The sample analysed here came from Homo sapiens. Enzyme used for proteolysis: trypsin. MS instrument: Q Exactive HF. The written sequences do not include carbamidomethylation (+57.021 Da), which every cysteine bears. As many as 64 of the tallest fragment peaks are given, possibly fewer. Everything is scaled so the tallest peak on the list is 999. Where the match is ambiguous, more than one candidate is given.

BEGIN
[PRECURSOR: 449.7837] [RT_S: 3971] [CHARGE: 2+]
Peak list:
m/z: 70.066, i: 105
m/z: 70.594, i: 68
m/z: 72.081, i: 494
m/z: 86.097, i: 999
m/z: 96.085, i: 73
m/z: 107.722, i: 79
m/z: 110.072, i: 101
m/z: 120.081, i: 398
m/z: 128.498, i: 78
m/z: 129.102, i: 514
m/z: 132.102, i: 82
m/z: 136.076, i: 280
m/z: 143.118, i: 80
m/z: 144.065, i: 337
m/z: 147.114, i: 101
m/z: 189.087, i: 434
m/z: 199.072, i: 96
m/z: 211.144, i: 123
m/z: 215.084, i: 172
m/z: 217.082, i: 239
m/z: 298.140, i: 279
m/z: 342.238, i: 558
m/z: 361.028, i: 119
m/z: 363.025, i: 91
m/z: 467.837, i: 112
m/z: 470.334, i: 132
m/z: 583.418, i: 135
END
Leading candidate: DTVIKPLL
Reliability: 0.99
PTMs: none
Formula: C42H75N9O12
Mass error: -0.7 ppm
Explained intensity: 59%
Bond coverage: 5 of 7
Source protein: Alpha-2-macroglobulin (A2M, P01023)
Position in protein: 897-904
Precursor neutral mass: 897.553 Da
Order not shown by the fragments: D1-T2, P6-L7
Labelled peaks: 132.10 y1; 342.24 y3; 470.33 y4; 583.42 y5; 217.08 b2; 199.07 b2-18; 298.14 b3-18; 189.09 a2; 211.14 internal PL; 70.07 imm(P); 72.08 imm(V); 86.10 imm(L/I)